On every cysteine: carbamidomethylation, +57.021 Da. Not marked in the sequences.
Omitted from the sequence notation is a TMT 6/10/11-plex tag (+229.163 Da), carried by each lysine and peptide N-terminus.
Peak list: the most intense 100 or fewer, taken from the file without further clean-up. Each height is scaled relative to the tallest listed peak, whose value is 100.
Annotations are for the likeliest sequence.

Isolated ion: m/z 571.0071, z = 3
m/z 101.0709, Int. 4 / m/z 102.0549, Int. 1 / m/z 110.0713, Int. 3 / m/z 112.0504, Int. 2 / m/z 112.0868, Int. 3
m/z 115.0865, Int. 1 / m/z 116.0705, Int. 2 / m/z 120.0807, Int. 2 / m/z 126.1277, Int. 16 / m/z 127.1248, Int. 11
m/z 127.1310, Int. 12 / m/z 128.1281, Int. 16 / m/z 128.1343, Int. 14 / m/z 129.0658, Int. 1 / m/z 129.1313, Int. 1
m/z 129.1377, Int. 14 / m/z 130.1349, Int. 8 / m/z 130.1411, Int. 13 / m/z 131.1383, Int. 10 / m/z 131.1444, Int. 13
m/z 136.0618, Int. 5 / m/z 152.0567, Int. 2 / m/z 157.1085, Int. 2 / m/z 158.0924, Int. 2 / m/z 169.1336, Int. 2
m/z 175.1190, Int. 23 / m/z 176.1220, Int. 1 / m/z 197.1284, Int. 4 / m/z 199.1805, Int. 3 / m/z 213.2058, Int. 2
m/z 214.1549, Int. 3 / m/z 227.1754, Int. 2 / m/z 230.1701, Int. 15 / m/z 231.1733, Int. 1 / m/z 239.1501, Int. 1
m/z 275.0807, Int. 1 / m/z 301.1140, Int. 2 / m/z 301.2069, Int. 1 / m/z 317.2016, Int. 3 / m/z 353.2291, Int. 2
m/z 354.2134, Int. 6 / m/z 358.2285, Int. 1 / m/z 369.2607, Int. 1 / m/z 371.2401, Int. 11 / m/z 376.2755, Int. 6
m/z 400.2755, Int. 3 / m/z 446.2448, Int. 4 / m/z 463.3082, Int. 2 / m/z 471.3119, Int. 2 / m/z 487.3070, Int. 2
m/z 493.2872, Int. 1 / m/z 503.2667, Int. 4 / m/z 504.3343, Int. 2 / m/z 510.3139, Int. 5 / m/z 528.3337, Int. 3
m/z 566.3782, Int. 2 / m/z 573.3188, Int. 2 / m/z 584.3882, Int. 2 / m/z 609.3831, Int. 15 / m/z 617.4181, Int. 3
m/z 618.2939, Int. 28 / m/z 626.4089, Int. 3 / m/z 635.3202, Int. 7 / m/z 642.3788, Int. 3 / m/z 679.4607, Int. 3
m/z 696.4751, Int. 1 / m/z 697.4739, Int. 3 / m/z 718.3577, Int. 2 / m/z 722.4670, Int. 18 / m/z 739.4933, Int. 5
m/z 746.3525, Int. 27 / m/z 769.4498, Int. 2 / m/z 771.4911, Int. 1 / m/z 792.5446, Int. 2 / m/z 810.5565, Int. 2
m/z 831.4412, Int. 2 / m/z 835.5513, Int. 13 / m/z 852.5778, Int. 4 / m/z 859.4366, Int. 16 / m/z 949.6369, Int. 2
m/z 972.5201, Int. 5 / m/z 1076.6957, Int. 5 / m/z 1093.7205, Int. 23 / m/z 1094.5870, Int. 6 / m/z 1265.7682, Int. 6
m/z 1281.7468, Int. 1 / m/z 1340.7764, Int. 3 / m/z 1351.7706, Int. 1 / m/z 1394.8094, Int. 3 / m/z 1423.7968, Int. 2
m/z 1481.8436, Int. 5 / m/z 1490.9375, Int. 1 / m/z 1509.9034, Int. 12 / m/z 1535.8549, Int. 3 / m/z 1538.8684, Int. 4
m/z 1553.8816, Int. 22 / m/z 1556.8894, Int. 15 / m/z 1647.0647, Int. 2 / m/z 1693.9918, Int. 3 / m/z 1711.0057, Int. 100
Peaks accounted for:
  175.1190 y1
  371.2401 y3
  626.4089 y5
  739.4933 y6
  852.5778 y7
  1093.7205 y9
  1265.7682 y11
  1394.8094 y12
  317.2016 b1
  446.2448 b2
  503.2667 b3
  618.2939 b4
  746.3525 b5
  859.4366 b6
  972.5201 b7
  1340.7764 b10
  157.1085 y1-H2O
  158.0924 y1-NH3
  353.2291 y3-H2O
  354.2134 y3-NH3
  510.3139 y4-NH3
  609.3831 y5-NH3
  722.4670 y6-NH3
  835.5513 y7-NH3
  1076.6957 y9-NH3
  718.3577 a5
  831.4412 a6
  1711.0057 parent
  169.1336 internal PV-CO
  197.1284 internal PV
  199.1805 internal LL-CO
  227.1754 internal LL
  301.1140 internal GDQ
  369.2607 internal IVR
  101.0709 imm Q
  102.0549 imm E
  112.0868 imm R-NH3
  230.1701 tag ion
  126.1277 reporter
  127.1248 reporter
  127.1310 reporter
  128.1281 reporter
  128.1343 reporter
  129.1313 reporter
  129.1377 reporter
  130.1349 reporter
  130.1411 reporter
  131.1383 reporter
  131.1444 reporter
  176.1220 y1 isotope
  231.1733 tag ion isotope
ID: SEGDQLLIVRPVR
Estimated confidence: 99%
Calculated monoisotopic mass: 1709.9991 Da
Mass error: +0.2 ppm
Matched intensity: 76%
Backbone bonds with an ion: 10 of 12
Taxon: Homo sapiens
Neutral mass: 1709.999 Da
Residues whose order the peaks leave open: V9-R10, P11-V12

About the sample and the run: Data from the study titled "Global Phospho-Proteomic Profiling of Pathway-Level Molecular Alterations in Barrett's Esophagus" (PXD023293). Sample from Homo sapiens. Conditions of this sample: material: esophageal biopsy; multiplexed: Barrett's esophagus, paired adjacent normal and non-Barrett's control biopsies. Protease for the digest: trypsin. Spectra were acquired on Q Exactive HF-X. The peak lists were processed by MaxQuant, which moves fragments of known charge to their 1+ m/z.